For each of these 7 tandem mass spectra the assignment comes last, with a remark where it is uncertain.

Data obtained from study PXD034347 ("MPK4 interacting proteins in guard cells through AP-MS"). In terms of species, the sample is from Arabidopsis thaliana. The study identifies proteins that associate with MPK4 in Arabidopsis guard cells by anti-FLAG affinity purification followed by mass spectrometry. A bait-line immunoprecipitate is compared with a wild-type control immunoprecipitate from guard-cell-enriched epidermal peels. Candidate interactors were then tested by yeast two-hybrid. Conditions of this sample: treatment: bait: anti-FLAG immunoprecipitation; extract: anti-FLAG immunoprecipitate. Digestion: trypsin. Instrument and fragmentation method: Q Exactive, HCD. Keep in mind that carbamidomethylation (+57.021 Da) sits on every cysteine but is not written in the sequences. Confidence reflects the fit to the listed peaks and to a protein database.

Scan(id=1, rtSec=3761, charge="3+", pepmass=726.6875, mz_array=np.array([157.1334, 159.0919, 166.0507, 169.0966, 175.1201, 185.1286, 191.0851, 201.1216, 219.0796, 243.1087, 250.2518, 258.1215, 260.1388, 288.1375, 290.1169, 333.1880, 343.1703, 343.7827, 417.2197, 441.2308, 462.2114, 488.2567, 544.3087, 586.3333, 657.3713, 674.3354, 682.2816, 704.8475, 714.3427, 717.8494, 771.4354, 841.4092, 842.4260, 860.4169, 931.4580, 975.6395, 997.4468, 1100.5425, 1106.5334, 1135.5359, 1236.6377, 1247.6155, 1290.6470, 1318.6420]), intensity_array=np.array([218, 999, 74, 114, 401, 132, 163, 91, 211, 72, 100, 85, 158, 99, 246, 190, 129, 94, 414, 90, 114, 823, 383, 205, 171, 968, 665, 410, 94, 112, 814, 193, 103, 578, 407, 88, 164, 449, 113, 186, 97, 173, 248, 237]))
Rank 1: ALAGRDQETTGFAWWAGNAR, probability 99%
Ion assignments: 157.1334 (a2); 159.0919 (W immonium); 175.1201 (y1); 185.1286 (b2); 243.1087 (internal-AGN); 258.1215 (internal-AW); 343.1703 (y3-17); 417.2197 (y4); 462.2114 (internal-GFAW); 488.2567 (y5); 674.3354 (y6); 841.4092 (b8); 860.4169 (y7); 931.4580 (y8); 1100.5425 (b11); 1135.5359 (y10); 1247.6155 (b12); 1290.6470 (a13); 1318.6420 (b13)

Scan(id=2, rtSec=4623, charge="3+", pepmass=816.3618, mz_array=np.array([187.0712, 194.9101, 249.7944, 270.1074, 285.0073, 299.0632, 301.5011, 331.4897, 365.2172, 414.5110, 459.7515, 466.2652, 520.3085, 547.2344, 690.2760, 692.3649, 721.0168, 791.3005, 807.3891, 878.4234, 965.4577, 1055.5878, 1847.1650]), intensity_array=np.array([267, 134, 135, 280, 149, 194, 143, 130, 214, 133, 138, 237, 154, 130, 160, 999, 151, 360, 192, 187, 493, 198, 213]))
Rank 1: GEYPGDYGWDTAGLSADPETFAK, probability 90%
Ion assignments: 187.0712 (b2); 270.1074 (internal-PGD); 365.2172 (y3); 466.2652 (y4); 692.3649 (y6); 807.3891 (y7); 878.4234 (y8); 965.4577 (y9)

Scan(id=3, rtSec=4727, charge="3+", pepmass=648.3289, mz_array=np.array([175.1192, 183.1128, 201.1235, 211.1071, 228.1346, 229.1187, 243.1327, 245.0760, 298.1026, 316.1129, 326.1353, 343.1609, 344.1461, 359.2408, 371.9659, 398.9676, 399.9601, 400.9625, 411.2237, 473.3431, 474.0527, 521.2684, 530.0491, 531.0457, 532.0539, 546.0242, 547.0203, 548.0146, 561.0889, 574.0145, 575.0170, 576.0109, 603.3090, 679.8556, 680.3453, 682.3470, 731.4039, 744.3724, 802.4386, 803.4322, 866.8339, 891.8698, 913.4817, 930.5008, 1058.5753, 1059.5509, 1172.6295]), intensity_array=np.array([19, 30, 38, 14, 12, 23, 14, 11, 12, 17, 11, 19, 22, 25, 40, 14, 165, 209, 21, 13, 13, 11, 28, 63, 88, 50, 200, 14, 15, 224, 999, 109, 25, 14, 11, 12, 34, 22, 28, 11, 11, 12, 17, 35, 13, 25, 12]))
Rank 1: LNDLEDALQ(deam)QAKEDLAR, probability 85%; or anything else, probability 15%
Ion assignments: 175.1192 (y1); 211.1071 (b2-17); 228.1346 (b2); 326.1353 (b3-17); 343.1609 (b3); 359.2408 (y3); 521.2684 (y9-18^2); 603.3090 (y5); 679.8556 (y12^2); 731.4039 (y6); 744.3724 (y13^2); 802.4386 (y7); 913.4817 (y8-17); 930.5008 (y8); 1059.5509 (y9); 1172.6295 (y10)

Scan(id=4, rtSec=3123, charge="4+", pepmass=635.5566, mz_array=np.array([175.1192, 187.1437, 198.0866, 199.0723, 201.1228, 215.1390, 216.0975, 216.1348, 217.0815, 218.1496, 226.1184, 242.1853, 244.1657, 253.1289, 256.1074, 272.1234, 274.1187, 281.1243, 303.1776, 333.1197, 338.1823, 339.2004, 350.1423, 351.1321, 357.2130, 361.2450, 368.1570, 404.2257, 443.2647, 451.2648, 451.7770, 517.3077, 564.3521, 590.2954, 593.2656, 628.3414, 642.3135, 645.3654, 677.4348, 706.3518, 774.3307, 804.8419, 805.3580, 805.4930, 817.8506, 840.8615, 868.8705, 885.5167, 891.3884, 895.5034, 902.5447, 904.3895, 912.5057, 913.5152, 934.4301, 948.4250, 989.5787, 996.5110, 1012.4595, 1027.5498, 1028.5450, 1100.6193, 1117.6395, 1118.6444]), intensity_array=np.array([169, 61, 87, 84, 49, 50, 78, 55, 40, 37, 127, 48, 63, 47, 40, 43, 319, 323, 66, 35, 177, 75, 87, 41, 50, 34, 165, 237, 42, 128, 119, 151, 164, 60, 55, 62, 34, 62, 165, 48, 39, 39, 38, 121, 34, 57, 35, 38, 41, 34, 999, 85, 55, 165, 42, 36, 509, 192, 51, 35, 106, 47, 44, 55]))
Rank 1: SKAEAESLYQSKYEELQITAGR with a potassium ion in place of a proton (+37.956 Da) (unlocalised), probability 40%; or anything else, probability 60%
Ion assignments: 175.1192 (y1); 216.1348 (b2); 303.1776 (y3); 404.2257 (y4); 517.3077 (y5); 590.2954 (y10^2); 628.3414 (y6-17); 645.3654 (y6); 817.8506 (b14-18^2); 891.3884 (b15^2)

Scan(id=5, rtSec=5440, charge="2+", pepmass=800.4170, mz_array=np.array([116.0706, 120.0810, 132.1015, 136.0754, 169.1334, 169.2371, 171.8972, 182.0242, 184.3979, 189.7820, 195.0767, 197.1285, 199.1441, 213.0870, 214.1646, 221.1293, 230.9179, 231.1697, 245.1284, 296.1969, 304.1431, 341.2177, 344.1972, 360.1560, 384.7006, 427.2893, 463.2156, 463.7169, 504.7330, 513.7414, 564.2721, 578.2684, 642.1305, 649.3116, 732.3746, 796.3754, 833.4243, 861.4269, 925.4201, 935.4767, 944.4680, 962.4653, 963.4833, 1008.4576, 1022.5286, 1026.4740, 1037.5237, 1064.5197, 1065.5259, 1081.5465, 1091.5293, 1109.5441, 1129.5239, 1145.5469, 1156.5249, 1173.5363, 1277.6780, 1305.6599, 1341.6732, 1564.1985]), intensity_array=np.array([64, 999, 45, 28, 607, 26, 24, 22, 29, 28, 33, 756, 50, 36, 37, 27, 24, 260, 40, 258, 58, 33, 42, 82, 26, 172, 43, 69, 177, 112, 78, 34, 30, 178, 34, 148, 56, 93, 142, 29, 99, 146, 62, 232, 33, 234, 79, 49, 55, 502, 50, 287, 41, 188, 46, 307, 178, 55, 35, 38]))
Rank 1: RM(ox)PTFFETFPVVL, probability 99%
Ion assignments: 120.0810 (F immonium); 132.1015 (y1); 169.1334 (internal-PV-28); 197.1285 (internal-PV); 199.1441 (internal-VV); 231.1697 (y2); 245.1284 (internal-FP); 296.1969 (internal-PVV); 304.1431 (b2); 344.1972 (internal-FPV); 427.2893 (y4); 463.2156 (b7^2); 504.7330 (b8-18^2); 513.7414 (b8^2); 578.2684 (b9-18^2); 649.3116 (b5); 796.3754 (b6); 861.4269 (b7-64); 925.4201 (b7); 962.4653 (b8-64); 1008.4576 (b8-18); 1026.4740 (b8); 1109.5441 (b9-64); 1145.5469 (a9); 1173.5363 (b9); 1305.6599 (b11-64)

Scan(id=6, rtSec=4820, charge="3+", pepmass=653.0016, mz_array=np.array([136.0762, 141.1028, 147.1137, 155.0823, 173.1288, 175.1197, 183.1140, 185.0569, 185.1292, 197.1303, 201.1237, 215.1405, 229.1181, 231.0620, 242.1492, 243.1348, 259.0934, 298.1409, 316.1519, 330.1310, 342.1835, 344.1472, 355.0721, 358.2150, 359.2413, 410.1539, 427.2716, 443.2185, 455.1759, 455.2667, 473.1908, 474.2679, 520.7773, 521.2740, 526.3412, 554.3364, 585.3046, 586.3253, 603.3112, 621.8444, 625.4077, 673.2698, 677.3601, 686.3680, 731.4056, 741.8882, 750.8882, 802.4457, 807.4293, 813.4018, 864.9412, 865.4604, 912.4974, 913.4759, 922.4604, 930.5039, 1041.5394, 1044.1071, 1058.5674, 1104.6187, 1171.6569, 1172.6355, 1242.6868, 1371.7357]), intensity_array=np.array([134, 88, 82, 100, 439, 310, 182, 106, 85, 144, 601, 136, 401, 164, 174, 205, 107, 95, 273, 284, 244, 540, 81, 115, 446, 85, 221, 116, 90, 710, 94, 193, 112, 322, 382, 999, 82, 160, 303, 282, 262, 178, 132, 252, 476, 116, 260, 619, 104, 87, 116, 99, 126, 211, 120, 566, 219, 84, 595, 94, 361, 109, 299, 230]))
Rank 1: LN(deam)DLEEALQQAKEDLAR, probability 99%
Ion assignments: 175.1197 (y1); 185.1292 (internal-AL); 201.1237 (a2); 215.1405 (internal-LE-28); 229.1181 (b2); 231.0620 (internal-N(deam)D); 242.1492 (internal-LQ); 243.1348 (internal-LE); 259.0934 (internal-EE); 316.1519 (a3); 330.1310 (internal-EEA); 344.1472 (b3); 359.2413 (y3); 443.2185 (internal-LEEA); 473.1908 (internal-N(deam)DLE); 474.2679 (y4); 520.7773 (y9-18^2); 521.2740 (y9-17^2); 585.3046 (y5-18); 586.3253 (y10^2); 603.3112 (y5); 621.8444 (y11^2); 677.3601 (y12-18^2); 686.3680 (y12^2); 731.4056 (y6); 741.8882 (y13-18^2); 750.8882 (y13^2); 802.4457 (y7); 807.4293 (y14^2); 864.9412 (y15^2); 912.4974 (y8-18); 913.4759 (y8-17); 922.4604 (y16^2); 930.5039 (y8); 1041.5394 (y9-17); 1058.5674 (y9); 1171.6569 (y10); 1242.6868 (y11); 1371.7357 (y12)

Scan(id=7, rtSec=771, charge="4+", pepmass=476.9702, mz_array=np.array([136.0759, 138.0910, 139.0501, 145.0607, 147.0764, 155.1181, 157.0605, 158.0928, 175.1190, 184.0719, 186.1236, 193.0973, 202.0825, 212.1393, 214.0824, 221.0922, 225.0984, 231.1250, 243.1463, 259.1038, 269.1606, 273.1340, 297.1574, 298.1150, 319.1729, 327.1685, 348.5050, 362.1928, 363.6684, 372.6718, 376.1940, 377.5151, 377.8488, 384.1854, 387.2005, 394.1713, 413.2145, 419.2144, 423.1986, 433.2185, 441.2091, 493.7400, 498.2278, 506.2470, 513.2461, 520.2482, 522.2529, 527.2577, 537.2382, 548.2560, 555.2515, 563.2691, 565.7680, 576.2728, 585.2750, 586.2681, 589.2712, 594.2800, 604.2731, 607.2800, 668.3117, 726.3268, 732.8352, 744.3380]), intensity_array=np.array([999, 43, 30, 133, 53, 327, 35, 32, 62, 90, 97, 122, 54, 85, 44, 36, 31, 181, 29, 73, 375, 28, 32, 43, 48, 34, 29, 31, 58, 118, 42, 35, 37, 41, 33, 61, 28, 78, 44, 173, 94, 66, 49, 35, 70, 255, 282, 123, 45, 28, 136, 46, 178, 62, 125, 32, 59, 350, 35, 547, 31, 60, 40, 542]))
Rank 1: GGSIS(-h2o)GGGYGSGGGKHSSGGGSR, probability 75%; or GGS(-h2o)ISGGGYGSGGGKHSSGGGSR, probability 10%; or anything else, probability 15%
The doubt is over which residue is modified.
Ion assignments for the first candidate: 136.0759 (Y immonium); 145.0607 (internal-GS); 158.0928 (y1-17); 175.1190 (y1); 184.0719 (b3-18); 186.1236 (internal-GK); 193.0973 (internal-GY-28); 202.0825 (b3); 221.0922 (internal-GY); 225.0984 (internal-HS); 243.1463 (internal-GGK); 259.1038 (internal-GSGG); 297.1574 (b4-18); 319.1729 (y3); 327.1685 (internal-GSIS(-h2o)); 348.5050 (y12^3); 363.6684 (y8-18^2); 372.6718 (y8^2); 376.1940 (y4); 377.5151 (y13^3); 377.8488 (y13^3+i); 384.1854 (b5); 413.2145 (a6); 423.1986 (b6-18); 433.2185 (y5); 441.2091 (b6); 493.7400 (y11^2); 498.2278 (b7); 513.2461 (y12-18^2); 520.2482 (y6); 522.2529 (y12^2); 527.2577 (a8); 537.2382 (b8-18); 555.2515 (b8); 565.7680 (y13^2); 585.2750 (y14-18^2); 589.2712 (y7-18); 594.2800 (y14^2); 607.2800 (y7); 726.3268 (y8-18); 732.8352 (y17^2); 744.3380 (y8)